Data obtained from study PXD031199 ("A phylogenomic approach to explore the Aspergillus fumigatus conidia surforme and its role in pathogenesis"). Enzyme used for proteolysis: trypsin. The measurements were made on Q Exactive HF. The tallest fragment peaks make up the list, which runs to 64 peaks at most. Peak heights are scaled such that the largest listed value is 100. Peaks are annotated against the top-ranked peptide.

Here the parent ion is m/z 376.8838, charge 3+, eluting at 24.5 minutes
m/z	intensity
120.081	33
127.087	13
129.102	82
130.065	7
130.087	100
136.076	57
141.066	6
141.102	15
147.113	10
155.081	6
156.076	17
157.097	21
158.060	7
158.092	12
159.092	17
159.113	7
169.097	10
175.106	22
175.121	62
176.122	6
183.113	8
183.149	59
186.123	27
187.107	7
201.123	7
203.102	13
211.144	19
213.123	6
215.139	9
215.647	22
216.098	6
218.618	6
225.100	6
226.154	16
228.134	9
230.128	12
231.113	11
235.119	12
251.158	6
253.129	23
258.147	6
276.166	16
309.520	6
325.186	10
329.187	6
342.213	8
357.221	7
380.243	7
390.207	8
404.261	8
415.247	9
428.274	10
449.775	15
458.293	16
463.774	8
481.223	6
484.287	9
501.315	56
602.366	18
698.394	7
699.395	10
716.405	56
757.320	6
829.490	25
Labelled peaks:
ion	m/z
y1	175.121
y2	276.166
y3	404.261
y4	501.315
y4^2+	251.158
y5	602.366
y6	716.405
y7	829.490
y7^2+	415.247
y8^2+	463.774
y8^3+	309.520
b2	203.102
y1-NH3	158.092
y4-NH3	484.287
y6-H2O	698.394
a2	175.106
internal PLN	325.186
y1 iso1	176.122
Top candidate: TTPLNTPKTR (high, 99%)
Modified residues: none; Chemical formula: C48H85N15O16; Share of listed intensity explained: 31%; Cleavages seen: 8 of 9; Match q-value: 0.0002; Order taken from the database: none